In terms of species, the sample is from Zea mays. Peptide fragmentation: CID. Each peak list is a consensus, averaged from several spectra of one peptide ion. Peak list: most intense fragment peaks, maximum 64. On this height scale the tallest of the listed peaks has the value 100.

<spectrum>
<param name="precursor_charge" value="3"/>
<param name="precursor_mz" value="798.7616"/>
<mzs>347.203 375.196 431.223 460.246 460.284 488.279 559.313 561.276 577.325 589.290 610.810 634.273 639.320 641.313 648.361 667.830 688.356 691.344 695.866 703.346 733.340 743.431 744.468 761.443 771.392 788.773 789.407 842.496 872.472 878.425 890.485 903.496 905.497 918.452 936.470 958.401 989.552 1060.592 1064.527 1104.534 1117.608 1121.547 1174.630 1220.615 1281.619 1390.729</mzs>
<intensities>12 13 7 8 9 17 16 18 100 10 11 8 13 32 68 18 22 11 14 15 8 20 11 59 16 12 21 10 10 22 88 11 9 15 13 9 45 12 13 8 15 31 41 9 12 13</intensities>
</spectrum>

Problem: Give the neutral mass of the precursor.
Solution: 2393.263 Da, from (m/z − 1.00728) × 3.

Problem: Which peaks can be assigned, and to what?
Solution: y5 at 577.325 | y6 +A at 648.361 | y7 +L at 761.443 | y8 +E at 890.485 | y9 +V at 989.552 | y10 +A at 1060.592 | y11 +G at 1117.608 | y12 +G at 1174.630 | b4 at 375.196 | b5 +I at 488.279 | b6 +A at 559.313 | b7 +E at 688.356 | b8 +T at 789.407 | b9 +F at 936.470 | b10 +Q at 1064.527 | b11 +G at 1121.547 | b12 +V at 1220.615 | y8-H2O at 872.472 | b8-H2O at 771.392 | a4 at 347.203 | a5 at 460.284 | internal PGYL at 431.223

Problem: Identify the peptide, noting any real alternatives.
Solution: VAGFIAETFQGVGGAVELAPGYLK (confidence 99%)

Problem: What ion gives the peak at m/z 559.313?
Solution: You are looking at b6 at m/z 559.313, which corresponds to the first 6 residues (VAGFIA), charge 1+.

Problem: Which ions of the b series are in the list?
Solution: b4, b5, b6, b7, b8, b9, b10, b11 and b12.